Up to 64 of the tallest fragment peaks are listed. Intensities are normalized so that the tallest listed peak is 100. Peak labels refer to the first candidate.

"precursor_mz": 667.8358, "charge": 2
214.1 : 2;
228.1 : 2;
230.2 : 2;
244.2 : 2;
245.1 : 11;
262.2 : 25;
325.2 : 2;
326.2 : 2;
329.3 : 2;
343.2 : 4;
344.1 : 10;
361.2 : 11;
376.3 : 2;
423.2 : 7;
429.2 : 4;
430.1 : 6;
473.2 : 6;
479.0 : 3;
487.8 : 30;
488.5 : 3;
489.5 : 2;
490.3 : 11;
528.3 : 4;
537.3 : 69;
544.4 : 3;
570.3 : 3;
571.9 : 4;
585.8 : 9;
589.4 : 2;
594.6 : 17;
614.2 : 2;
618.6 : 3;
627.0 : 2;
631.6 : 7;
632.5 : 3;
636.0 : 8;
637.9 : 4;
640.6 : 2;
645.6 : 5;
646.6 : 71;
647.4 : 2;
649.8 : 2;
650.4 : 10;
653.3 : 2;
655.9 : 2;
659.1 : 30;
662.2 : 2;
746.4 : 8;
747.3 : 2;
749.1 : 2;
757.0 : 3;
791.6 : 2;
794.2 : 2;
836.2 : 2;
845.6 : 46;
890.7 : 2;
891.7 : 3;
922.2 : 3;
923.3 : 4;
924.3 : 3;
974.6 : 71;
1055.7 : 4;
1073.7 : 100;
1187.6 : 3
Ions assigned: 262.2 y2 +NE; 361.2 y3 +V; 490.3 y4 +E; 589.4 y5 +V; 329.3 b1 +(tmt)-V; 544.4 b4 +GGT; 746.4 b6 +SD; 845.6 b7 +V; 974.6 b8 +E; 1073.7 b9 +V; 1187.6 b10 +N; 244.2 y2-18; 245.1 y2-17; 343.2 y3-18; 344.1 y3-17; 473.2 y4-17; 1055.7 b9-18; 659.1 parent-18^2+; 747.3 b6 isotope
Candidates:
- (tmt)-VGGTSDVEVNE | very strong
Modifications: a TMT 6/10/11-plex tag on the N-terminus | Elemental formula: C52[13C]4H92N13[15N]O23 | Calculated mass: 1333.6564 Da | Precursor mass error: +0.5 ppm | Cleavages seen: 7 of 10 | Source protein: 60 kDa heat shock protein, mitochondrial (HSPD1, P10809) | Species: Homo sapiens | Neutral mass: 1333.657 Da | Order not fixed by the main ion series: G2-T4, S5-D6

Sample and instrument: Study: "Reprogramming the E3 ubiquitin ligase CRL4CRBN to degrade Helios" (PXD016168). The sample is from Homo sapiens. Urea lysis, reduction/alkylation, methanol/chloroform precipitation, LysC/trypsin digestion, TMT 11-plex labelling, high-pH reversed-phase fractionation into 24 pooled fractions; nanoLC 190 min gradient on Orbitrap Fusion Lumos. Recorded for this sample: run type: fraction series; strain: Jurkat; material: cells; health: T-cell acute lymphoblastic leukemia cell line; time: 4 hours; tmt channels: vehicle (DMSO) x3, ALV1 1 µM, ALV2 1 µM; fraction: 19. Cleavage enzyme: trypsin. Peptides were fragmented with CID and the spectra were recorded on Orbitrap Fusion Lumos. Fragment masses are of low resolution, good to about 0.5 m/z.